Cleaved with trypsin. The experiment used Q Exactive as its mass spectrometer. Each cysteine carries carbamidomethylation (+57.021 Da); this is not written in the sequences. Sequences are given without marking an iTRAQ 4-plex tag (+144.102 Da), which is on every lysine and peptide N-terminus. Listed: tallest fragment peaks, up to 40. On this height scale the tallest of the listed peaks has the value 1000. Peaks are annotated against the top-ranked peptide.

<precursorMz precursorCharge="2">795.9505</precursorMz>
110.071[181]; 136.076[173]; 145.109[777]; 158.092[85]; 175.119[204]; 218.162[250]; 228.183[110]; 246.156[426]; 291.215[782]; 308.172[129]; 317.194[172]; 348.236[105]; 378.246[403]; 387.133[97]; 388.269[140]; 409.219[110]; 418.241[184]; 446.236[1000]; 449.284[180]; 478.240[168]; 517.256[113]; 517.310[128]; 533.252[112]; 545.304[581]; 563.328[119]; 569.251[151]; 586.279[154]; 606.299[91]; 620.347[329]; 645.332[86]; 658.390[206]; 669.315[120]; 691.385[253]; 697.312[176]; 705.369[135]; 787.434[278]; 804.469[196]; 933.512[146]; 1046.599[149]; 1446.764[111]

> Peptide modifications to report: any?
Modifications to report: none.

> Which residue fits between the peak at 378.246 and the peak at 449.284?
A gap of 71.038 fits alanine (A), residue mass 71.037.

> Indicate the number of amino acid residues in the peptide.
Residues: 13.

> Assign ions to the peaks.
291.215 → y(1)
378.246 → y(2)
449.284 → y(3)
563.328 → y(4)
620.347 → y(5)
691.385 → y(6)
804.469 → y(7)
933.512 → y(8)
1046.599 → y(9)
246.156 → b(1)
317.194 → b(2)
446.236 → b(3)
545.304 → b(4)
658.390 → b(5)
787.434 → b(6)
218.162 → a(1)
418.241 → a(3)
517.310 → a(4)
145.109 → whole tag

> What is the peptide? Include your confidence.
TAEVLELAGNASK (prob. 0.99)

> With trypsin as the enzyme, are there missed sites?
No.

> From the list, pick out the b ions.
b1, b2, b3, b4, b5 and b6.

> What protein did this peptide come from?
Histone H2A.Z (H2az1, P0C0S6), residues 63 to 75 (shared; other genes: 1).